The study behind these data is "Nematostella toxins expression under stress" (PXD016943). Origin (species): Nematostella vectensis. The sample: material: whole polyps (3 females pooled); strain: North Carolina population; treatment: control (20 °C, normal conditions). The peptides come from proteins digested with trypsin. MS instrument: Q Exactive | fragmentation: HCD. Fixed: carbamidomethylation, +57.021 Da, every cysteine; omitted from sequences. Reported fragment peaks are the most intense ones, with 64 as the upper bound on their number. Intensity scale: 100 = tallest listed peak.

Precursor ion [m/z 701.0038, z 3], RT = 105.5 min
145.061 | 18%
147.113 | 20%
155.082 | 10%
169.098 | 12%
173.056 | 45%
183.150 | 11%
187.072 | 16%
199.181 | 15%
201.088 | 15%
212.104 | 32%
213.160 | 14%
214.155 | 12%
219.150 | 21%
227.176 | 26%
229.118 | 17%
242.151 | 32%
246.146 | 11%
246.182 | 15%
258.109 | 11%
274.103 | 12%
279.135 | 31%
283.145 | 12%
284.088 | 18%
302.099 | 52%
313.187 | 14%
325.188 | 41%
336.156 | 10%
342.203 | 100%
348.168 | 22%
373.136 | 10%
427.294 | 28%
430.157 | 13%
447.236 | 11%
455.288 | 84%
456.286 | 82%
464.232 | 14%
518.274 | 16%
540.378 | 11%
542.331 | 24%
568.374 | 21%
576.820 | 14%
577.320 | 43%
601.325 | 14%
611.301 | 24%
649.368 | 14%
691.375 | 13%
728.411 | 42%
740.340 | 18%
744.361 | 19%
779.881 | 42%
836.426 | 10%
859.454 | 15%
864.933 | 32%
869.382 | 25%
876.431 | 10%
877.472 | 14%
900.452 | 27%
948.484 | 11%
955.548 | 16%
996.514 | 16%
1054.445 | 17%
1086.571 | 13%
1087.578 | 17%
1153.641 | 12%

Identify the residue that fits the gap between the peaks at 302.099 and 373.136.
Between the peaks lies a gap of 71.037, matching alanine (A), for which the residue mass is 71.037.

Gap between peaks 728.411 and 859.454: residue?
The spacing of 131.043 matches methionine (M), whose residue mass is 131.040.

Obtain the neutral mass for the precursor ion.
With 1.00728 as the proton mass, (m/z − 1.00728) × 3 = 2099.990 Da.

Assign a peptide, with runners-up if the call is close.
DGEAGIAFNTEHMPWAQVK
Certainty: secure, 99%

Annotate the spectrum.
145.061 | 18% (a2)
147.113 | 20% (y1)
155.082 | 10% (none)
169.098 | 12% (none)
173.056 | 45% (b2)
183.150 | 11% (none)
187.072 | 16% (none)
199.181 | 15% (none)
201.088 | 15% (none)
212.104 | 32% (none)
213.160 | 14% (none)
214.155 | 12% (none)
219.150 | 21% (none)
227.176 | 26% (none)
229.118 | 17% (none)
242.151 | 32% (internal AGI)
246.146 | 11% (none)
246.182 | 15% (y2)
258.109 | 11% (internal GEA)
274.103 | 12% (a3)
279.135 | 31% (none)
283.145 | 12% (none)
284.088 | 18% (b3-H2O)
302.099 | 52% (b3)
313.187 | 14% (internal AGIA)
325.188 | 41% (none)
336.156 | 10% (none)
342.203 | 100% (none)
348.168 | 22% (none)
373.136 | 10% (b4)
427.294 | 28% (none)
430.157 | 13% (b5)
447.236 | 11% (none)
455.288 | 84% (none)
456.286 | 82% (none)
464.232 | 14% (none)
518.274 | 16% (none)
540.378 | 11% (none)
542.331 | 24% (none)
568.374 | 21% (none)
576.820 | 14% (none)
577.320 | 43% (none)
601.325 | 14% (none)
611.301 | 24% (none)
649.368 | 14% (none)
691.375 | 13% (none)
728.411 | 42% (y6)
740.340 | 18% (none)
744.361 | 19% (y12^2)
779.881 | 42% (y13^2)
836.426 | 10% (y14^2)
859.454 | 15% (y7)
864.933 | 32% (y15^2)
869.382 | 25% (none)
876.431 | 10% (none)
877.472 | 14% (none)
900.452 | 27% (y16^2)
948.484 | 11% (none)
955.548 | 16% (none)
996.514 | 16% (y8)
1054.445 | 17% (none)
1086.571 | 13% (none)
1087.578 | 17% (none)
1153.641 | 12% (none)

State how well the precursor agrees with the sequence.
With a calculated m/z of 700.9984, the error comes to +7.7 ppm.

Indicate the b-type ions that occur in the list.
b2, b3, b4 and b5.